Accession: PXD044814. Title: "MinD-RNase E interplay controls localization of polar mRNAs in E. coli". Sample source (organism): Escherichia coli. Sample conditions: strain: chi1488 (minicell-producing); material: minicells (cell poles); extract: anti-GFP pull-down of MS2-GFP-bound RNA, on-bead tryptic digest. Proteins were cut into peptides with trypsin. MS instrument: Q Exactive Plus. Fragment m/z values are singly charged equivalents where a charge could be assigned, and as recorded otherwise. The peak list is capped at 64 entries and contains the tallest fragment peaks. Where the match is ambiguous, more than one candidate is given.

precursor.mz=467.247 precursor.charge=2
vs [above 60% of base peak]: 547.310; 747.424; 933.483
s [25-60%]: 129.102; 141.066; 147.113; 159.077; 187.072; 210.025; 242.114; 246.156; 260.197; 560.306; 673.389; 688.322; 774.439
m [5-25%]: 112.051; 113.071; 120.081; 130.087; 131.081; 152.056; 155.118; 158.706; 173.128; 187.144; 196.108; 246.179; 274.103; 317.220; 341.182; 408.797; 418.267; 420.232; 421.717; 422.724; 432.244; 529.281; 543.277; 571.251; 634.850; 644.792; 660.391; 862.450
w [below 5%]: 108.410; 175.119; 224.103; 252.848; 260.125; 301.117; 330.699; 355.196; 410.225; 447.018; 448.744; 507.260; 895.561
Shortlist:
1) ADSIETAVK	99%
Modified residues: none; Elemental formula: C39H68N10O16; Share of listed intensity explained: 49%; Backbone bonds with an ion: 8 of 8; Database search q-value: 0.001; Peptide ends: one end was not made by the enzyme
Assignments:
ion	m/z
parent	933.483
y7	747.424
y5	547.310
a2	159.077
b2	187.072
y1-H2O	129.102
y1	147.113
b7	688.322
y6	660.391
y8	862.450
y1-NH3	130.087
b3	274.103
y4	418.267
y2	246.179
y8-H2O^2+	422.724
y3	317.220
y6^2+	330.699